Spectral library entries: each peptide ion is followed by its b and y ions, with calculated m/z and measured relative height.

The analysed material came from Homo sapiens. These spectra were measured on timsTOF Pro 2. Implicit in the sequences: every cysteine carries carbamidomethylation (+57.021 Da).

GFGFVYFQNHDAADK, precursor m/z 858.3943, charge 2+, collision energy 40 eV
205.097  38 (b2+)
262.119  63 (b3+)
262.140  94 (y2+)
404.214  100 (y4+)
409.187  72 (b4+)
508.255  54 (b5+)
519.241  51 (y5+)
656.300  64 (y6+)
671.319  37 (b6+)
770.343  48 (y7+)
818.387  31 (b7+)
898.401  41 (y8+)
1045.470  42 (y9+)
1208.533  66 (y10+)
1307.601  18 (y11+)
1383.612  47 (b12+)

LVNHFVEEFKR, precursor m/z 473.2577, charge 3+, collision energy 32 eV
327.203  58 (b3+)
450.282  63 (y3+)
546.285  100 (y8++)
579.325  83 (y4+)
603.307  53 (y9++)
611.330  55 (b5+)
708.367  74 (y5+)
807.436  48 (y6+)
954.504  21 (y7+)
1091.563  36 (y8+)

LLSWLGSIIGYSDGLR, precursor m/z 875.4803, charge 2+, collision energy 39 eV
227.175  52 (b2+)
314.207  31 (b3+)
460.251  60 (y4+)
500.287  77 (b4+)
547.283  49 (y5+)
613.371  17 (b5+)
670.392  30 (b6+)
767.368  22 (y7+)
870.508  20 (b8+)
880.452  37 (y8+)
983.592  17 (b9+)
993.536  25 (y9+)
1080.568  46 (y10+)
1137.590  100 (y11+)
1250.674  16 (y12+)

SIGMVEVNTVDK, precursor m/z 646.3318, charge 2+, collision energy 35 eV
258.145  44 (b3+)
389.185  64 (b4+)
576.299  62 (y5+)
617.296  100 (b6+)
675.367  37 (y6+)
804.410  76 (y7+)
903.478  33 (y8+)
1091.540  87 (y10+)

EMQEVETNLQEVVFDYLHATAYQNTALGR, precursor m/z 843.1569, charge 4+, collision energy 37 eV
261.090  24 (b2+)
389.149  38 (b3+)
416.262  25 (y4+)
517.309  37 (y5+)
518.192  33 (b4+)
617.260  24 (b5+)
631.352  17 (y6+)
651.831  37 (y12++)
746.303  30 (b6+)
759.411  27 (y7+)
789.905  30 (y14++)
847.350  29 (b7+)
920.952  15 (y16++)
922.474  28 (y8+)
961.393  24 (b8+)
970.487  32 (y17++)
993.511  18 (y9+)
1020.021  100 (y18++)
1074.477  16 (b9+)
1084.542  40 (y19++)
1094.559  11 (y10+)
1148.572  24 (y20++)
1165.596  16 (y11+)
1331.578  15 (b11+)
1430.647  21 (b12+)

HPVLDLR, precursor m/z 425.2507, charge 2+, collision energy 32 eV
235.119  26 (b2+)
288.203  45 (y2+)
334.187  36 (b3+)
516.314  56 (y4+)
615.382  100 (y5+)

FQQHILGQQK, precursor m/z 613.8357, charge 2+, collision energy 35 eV
460.251  76 (y4+)
541.252  23 (b4+)
573.336  100 (y5+)
654.336  29 (b5+)
686.420  11 (y6+)
823.478  30 (y7+)
824.441  67 (b7+)
951.537  70 (y8+)

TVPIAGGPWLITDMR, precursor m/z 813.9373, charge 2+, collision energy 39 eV
298.176  100 (b3+)
306.159  63 (y2+)
411.260  54 (b4+)
482.297  60 (b5+)
522.234  40 (y4+)
596.340  68 (b7+)
635.318  71 (y5+)
934.482  14 (y7+)
1031.534  77 (y8+)
1145.577  40 (y10+)
1216.614  68 (y11+)
1426.751  69 (y13+)

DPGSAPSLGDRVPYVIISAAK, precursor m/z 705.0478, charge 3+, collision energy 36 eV
218.150  72 (y2+)
357.140  51 (b4+)
376.219  56 (y4+)
428.178  100 (b5+)
527.252  49 (b11++)
608.874  41 (y11++)
694.898  78 (y13++)
701.456  44 (y7+)
756.378  60 (b15++)
794.956  59 (y15++)
812.920  44 (b16++)
843.483  47 (y16++)
864.519  31 (y8+)
879.001  92 (y17++)
922.517  45 (y18++)
951.028  6 (y19++)
1053.496  35 (b11+)
1060.640  19 (y10+)
1152.564  16 (b12+)
1388.790  44 (y13+)

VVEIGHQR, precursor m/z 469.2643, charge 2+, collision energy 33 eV
303.178  14 (y2+)
328.187  3 (b3+)
440.236  100 (y3+)
441.271  4 (b4+)
497.258  2 (y4+)
610.342  3 (y5+)
635.351  1 (b6+)

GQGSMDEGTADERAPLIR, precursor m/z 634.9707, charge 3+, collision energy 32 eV
401.287  69 (y3+)
427.764  100 (y7++)
485.277  80 (y8++)
569.377  22 (y5+)
599.831  69 (y11++)
664.352  70 (y12++)
721.865  96 (y13++)
725.478  55 (y6+)
787.386  51 (y14++)
859.412  84 (y16++)

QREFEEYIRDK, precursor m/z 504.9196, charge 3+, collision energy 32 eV
414.210  100 (b3+)
418.241  63 (y3+)
531.325  49 (y4+)
561.278  52 (b4+)
694.388  29 (y5+)
819.363  67 (b6+)
952.473  33 (y7+)

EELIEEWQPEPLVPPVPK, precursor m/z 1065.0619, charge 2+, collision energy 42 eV
259.092  48 (b2+)
372.177  25 (b3+)
440.287  26 (y4+)
485.261  39 (b4+)
537.340  100 (y5+)
614.303  10 (b5+)
636.408  29 (y6+)
743.346  17 (b6+)
846.545  23 (y8+)
929.425  8 (b7+)
1057.484  23 (b8+)
1072.640  20 (y10+)
1200.699  9 (y11+)
1386.778  29 (y12+)
1592.784  4 (b13+)
1644.863  13 (y14+)